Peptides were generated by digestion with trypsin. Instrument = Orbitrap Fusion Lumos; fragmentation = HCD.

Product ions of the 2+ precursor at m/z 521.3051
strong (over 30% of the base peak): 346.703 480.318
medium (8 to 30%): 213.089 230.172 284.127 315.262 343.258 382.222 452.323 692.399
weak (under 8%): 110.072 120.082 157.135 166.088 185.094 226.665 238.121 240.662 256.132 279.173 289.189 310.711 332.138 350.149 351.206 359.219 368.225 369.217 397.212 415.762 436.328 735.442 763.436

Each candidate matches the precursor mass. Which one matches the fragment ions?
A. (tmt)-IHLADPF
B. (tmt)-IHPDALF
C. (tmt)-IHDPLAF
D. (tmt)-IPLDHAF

Option B.

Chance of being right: 95%
Assignments:
b4²⁺: 346.703
b2: 480.318
b1: 343.258
int(PD): 213.089
b5²⁺: 382.222
int(PDA): 284.127
b4: 692.399
a2: 452.323
cleaved tag: 230.172
a1: 315.262
b5: 763.436
immonium F: 120.082
y1: 166.088
immonium H: 110.072
a5: 735.442
int(PD-CO): 185.094
y2: 279.173
int(HPD): 350.149
int(PDAL): 397.212